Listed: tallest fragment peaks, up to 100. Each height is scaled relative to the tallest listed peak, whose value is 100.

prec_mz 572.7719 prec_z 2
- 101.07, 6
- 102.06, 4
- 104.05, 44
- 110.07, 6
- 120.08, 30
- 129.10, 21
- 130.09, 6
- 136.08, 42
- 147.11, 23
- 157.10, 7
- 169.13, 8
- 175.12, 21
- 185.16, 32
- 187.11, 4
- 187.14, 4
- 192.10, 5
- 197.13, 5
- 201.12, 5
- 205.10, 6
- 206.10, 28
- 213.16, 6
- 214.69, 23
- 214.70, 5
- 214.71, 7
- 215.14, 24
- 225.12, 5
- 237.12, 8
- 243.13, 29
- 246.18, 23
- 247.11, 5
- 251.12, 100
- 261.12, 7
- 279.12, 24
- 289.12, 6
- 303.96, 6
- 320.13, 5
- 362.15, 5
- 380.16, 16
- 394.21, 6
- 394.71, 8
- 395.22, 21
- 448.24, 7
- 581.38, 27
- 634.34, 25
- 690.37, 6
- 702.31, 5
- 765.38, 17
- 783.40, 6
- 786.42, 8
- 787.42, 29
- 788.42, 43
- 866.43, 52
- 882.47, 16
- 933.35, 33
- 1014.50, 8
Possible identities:
1. MFTMSVSDVK (near certain, 99%)
Formula: C49H81N11O16S2; Monoisotopic mass: 1143.5304 Da; Precursor error: -1.0 ppm; Explained intensity: 43%; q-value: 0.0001; From protein: Rho GTPase-activating protein 42 (Arhgap42, B2RQE8); Location: 263-272; Neutral mass: 1143.529 Da; Order not fixed by the main ion series: M1-F2, S5-V6, S7-D8
Marked peaks: immonium M 104.05, immonium F 120.08, y1-18 129.10, y1-17 130.09, y1 147.11, SV internal 187.11, y2 246.18, a2 251.12, b2 279.12, TMS internal 320.13, b3-18 362.15, b3 380.16, y4 448.24, y6 634.34, y7 765.38, y8 866.43

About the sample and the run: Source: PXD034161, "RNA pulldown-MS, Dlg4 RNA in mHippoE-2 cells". Taxon: Mus musculus. The study seeks RNA-binding proteins that prefer m6A-modified RNA, using a biotinylated RNA bait from a known m6A site in the Dlg4 (PSD-95) mRNA 3'-UTR. Lysates of a mouse hippocampal cell line were pulled down with m6A-RNA, unmodified A-RNA or no RNA, and the eluates were compared by proteomics. Sample details: strain: mHippoE-2; material: hippocampal cell line lysate; extract: RNA pulldown, streptavidin-agarose, biotin elution. Protease for the digest: trypsin. Acquired on Q Exactive HF.